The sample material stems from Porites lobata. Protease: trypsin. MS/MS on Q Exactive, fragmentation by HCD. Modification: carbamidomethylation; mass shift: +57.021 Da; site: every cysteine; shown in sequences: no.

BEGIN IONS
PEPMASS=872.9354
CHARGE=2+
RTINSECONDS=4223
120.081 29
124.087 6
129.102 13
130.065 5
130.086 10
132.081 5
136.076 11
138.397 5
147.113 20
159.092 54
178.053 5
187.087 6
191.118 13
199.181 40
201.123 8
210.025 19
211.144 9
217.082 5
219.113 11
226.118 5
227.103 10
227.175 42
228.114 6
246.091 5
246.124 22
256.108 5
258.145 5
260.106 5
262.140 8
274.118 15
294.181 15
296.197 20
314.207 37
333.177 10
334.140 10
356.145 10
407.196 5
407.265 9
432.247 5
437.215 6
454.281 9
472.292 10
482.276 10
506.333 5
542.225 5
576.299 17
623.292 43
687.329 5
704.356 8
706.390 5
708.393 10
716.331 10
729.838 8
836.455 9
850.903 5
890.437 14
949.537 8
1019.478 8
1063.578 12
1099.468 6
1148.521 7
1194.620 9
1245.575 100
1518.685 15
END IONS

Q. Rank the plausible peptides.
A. ILSWPEEWQGSVADK - firm

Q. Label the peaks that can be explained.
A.
  147.113 y_1
  262.140 y_2
  333.177 y_3
  432.247 y_4
  576.299 y_6
  704.356 y_7
  890.437 y_8
  1019.478 y_9
  1148.521 y_10
  1245.575 y_11
  623.292 y_11++
  716.331 y_12++
  1518.685 y_13
  227.175 b_2
  314.207 b_3
  129.102 y_1-H2O
  130.086 y_1-NH3
  687.329 y_7-NH3
  296.197 b_3-H2O
  482.276 b_4-H2O
  199.181 a_2
  201.123 int(LS)
  227.103 int(PE)
  246.124 int(SW-CO)
  256.108 int(SW-H2O)
  258.145 int(SVA)
  274.118 int(SW)
  356.145 int(PEE)
  542.225 int(WPEE)
  159.092 imm W

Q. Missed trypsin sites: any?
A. The peptide contains none.

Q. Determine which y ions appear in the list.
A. y1, y2, y3, y4, y6, y7, y8, y9, y10, y11, y12 and y13.